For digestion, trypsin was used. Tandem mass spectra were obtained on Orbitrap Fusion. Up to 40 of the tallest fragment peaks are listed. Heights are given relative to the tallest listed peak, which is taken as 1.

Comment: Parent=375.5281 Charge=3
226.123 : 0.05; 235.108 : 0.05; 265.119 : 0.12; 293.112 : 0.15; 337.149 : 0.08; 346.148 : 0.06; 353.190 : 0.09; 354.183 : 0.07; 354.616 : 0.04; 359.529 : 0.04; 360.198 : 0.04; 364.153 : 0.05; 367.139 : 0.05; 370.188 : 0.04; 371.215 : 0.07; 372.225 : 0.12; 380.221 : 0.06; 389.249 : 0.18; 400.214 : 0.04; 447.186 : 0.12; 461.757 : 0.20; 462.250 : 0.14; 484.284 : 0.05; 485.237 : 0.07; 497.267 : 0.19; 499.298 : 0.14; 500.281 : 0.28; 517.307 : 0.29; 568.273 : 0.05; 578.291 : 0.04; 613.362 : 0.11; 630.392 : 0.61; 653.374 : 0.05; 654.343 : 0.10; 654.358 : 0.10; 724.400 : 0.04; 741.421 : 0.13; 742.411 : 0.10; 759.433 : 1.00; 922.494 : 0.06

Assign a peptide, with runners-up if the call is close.
MAYEIQNKK
How sure: confident, 99%

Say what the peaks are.
235.108 is internal-AY, 265.119 is internal-YE-CO, 293.112 is internal-YE, 371.215 is y6-H2O²⁺, 372.225 is y3-NH3, 380.221 is y6²⁺, 389.249 is y3, 461.757 is y7²⁺, 484.284 is internal-IQNK, 485.237 is internal-EIQN, 497.267 is y8²⁺, 499.298 is y4-H2O, 500.281 is y4-NH3, 517.307 is y4, 613.362 is y5-NH3, 630.392 is y5, 741.421 is y6-H2O, 742.411 is y6-NH3, 759.433 is y6, 922.494 is y7